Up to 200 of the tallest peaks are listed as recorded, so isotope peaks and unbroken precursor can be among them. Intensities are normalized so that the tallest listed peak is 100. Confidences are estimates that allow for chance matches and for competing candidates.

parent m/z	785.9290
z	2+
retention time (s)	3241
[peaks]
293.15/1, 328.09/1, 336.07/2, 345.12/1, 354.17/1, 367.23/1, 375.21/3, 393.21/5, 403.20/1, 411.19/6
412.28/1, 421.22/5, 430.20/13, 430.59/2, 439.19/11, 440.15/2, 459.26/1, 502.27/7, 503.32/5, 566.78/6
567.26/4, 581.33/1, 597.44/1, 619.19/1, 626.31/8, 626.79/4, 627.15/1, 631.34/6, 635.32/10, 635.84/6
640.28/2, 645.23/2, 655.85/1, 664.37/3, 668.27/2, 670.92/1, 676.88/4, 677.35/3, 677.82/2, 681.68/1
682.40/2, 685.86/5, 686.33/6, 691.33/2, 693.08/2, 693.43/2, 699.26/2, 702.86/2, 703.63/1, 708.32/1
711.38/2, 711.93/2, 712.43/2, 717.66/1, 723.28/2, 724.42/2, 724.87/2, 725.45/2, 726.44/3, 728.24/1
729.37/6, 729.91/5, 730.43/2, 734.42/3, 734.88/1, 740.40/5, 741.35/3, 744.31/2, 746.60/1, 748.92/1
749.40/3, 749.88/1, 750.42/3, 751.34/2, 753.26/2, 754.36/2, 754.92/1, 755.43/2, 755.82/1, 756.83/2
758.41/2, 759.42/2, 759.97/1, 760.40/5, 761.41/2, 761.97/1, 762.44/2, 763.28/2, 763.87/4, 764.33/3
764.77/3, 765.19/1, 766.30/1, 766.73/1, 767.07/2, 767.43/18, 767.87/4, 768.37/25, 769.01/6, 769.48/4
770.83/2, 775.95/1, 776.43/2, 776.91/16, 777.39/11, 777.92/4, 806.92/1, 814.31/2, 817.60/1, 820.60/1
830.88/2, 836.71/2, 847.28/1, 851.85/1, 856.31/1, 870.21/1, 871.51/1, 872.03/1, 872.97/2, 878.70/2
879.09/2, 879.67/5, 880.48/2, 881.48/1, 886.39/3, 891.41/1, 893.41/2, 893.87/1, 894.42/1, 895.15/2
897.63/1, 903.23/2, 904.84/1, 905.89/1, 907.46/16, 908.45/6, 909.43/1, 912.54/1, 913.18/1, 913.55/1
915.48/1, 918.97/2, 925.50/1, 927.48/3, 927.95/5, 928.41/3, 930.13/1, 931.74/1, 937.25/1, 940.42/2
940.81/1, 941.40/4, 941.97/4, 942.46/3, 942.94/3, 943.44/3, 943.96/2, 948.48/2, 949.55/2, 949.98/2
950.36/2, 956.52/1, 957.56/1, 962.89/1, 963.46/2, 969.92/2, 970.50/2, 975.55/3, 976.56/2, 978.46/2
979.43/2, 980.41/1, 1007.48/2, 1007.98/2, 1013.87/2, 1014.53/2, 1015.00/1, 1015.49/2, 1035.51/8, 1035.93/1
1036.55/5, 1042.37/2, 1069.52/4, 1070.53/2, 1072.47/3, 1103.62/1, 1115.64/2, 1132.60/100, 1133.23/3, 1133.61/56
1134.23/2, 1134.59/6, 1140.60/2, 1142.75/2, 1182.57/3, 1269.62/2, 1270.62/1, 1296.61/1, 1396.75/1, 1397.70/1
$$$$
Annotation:
1132.60 → y9
776.91 → precursor-H2O^2+
907.46 → y7
439.19 → b4
635.32 → y10^2+
1035.51 → y8
502.27 → y4
411.19 → a4
631.34 → y5
908.45 → y7 isotope
421.22 → b4-H2O
760.40 → y6
1069.52 → b9
664.37 → b6
1182.57 → b10
1269.62 → y10
940.42 → b8
1070.53 → b9 isotope
761.41 → y6 isotope
440.15 → b4 isotope
1270.62 → y10 isotope
Putative peptide: LSTHPKFEEILTR
Conf.: 99%
Alternative assignments: n/a
Chemical formula: C71H115N19O21 | Theoretical neutral mass: 1569.8515 Da | Mass error: -5.1 ppm | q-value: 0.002 | Neutral mass: 1569.843 Da | Order not fixed by the main ion series: L1-T3, L11-R13

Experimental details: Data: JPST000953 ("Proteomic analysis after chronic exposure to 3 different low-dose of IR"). Sample details: organism: Oryzias latipes; material: whole body. Protein digestion was performed with trypsin. Fragments were measured at unit resolution, so match them within 0.5 m/z.